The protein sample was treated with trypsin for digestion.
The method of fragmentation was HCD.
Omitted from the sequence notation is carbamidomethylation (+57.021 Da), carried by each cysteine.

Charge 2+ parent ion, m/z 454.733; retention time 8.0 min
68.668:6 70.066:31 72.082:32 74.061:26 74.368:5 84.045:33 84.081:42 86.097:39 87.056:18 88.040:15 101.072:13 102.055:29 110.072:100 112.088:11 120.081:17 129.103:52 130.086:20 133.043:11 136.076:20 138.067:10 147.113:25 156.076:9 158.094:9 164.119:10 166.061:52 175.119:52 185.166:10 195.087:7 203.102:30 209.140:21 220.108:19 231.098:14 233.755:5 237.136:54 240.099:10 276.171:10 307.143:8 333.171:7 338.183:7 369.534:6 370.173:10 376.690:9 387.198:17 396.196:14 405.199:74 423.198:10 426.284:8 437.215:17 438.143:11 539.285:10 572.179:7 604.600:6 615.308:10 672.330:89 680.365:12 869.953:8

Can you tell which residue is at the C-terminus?
Residue: arginine (R).

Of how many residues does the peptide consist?
8 residues long.

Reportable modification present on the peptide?
No modification to report.

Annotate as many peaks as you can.
y1 +R at 175.119, y3 +PD at 387.198, y5 +VE at 615.308, y6 +G at 672.330, y7++ +H at 405.199, b2 +VH at 237.136, y1-NH3 at 158.094, y3-NH3 at 370.173, y7-H2O++ at 396.196, a2 at 209.140, int. HG at 195.087, int. HGVE at 423.198, imm. P at 70.066, imm. V at 72.082, imm. E-H2O at 84.045, imm. D at 88.040, imm. E at 102.055, imm. H at 110.072, imm. R-NH3 at 112.088

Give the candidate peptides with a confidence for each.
{"VHGVEPDR": "98%"}

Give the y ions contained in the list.
y1, y3, y5, y6 and y7.